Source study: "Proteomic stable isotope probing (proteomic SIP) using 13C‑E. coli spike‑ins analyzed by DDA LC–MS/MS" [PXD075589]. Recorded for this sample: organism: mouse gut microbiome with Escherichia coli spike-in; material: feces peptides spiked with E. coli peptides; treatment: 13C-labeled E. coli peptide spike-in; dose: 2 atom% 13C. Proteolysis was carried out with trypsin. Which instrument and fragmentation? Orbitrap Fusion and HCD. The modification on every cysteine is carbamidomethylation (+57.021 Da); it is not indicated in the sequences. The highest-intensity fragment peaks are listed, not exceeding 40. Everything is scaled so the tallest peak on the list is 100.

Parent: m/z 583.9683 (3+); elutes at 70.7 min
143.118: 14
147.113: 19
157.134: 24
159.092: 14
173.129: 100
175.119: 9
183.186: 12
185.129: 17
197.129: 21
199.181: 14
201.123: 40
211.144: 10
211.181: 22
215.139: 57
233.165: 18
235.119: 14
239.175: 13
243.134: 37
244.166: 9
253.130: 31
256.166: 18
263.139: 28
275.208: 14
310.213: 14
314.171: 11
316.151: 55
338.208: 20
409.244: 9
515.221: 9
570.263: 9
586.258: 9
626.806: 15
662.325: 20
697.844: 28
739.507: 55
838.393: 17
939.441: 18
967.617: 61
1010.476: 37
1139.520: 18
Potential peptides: {"ELIAALEATFDDADKK": "very high, 99%"}
Modified residues: none; Calculated monoisotopic mass: 1748.8832 Da; Precursor mass error: -0.1 ppm; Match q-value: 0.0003
Annotation: y1 at 147.113, y2 at 275.208, y7 at 838.393, y8 at 939.441, y9 at 1010.476, y10 at 1139.520, y10++ at 570.263, y11++ at 626.806, y12++ at 662.325, y13++ at 697.844, b2 at 243.134, b3-H2O at 338.208, b4-H2O at 409.244, a2 at 215.139, IAA internal at 256.166, ALE internal at 314.171